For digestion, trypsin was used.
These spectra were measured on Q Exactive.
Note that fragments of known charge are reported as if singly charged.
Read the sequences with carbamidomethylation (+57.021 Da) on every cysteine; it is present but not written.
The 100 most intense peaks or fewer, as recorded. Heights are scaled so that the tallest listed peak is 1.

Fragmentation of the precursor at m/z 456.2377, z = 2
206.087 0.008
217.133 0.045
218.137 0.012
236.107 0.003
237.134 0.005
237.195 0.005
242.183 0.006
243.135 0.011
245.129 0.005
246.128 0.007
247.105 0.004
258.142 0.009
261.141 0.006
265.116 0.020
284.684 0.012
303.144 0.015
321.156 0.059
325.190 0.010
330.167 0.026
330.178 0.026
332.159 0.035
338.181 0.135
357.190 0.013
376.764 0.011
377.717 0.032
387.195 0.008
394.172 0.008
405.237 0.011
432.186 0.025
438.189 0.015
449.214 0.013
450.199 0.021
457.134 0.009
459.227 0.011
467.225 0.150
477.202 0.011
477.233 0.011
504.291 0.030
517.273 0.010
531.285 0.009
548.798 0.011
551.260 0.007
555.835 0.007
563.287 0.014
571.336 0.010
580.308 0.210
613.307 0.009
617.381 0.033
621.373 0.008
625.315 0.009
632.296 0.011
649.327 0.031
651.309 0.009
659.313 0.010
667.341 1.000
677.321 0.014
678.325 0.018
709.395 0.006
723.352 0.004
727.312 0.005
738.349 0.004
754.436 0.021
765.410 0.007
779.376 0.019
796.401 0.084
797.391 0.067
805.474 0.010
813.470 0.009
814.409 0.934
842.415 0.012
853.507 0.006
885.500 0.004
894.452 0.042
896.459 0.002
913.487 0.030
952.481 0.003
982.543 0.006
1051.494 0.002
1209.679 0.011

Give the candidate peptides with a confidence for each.
PFSLEYR (0.99)

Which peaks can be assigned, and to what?
y2 338.181, y3 467.225, y4 580.308, y5 667.341, y6 814.409, b2 245.129, b3 332.159, y2-NH3 321.156, y3-H2O 449.214, y3-NH3 450.199, y4-NH3 563.287, y5-H2O 649.327, y6-H2O 796.401, a2 217.133, internal LE 243.135, internal SLE 330.167, internal FSLE 477.233, a2 13C 218.137

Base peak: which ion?
m/z 667.341 is identified as y5, representing the last 5 residues (SLEYR), charge 1+.

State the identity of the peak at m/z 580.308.
Identity of m/z 580.308: y4 - the last 4 residues (LEYR), charge 1+.

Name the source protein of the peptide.
Inorganic pyrophosphatase (PPA1, Q15181), residues 12 to 18.

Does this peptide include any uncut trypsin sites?
Count: 0.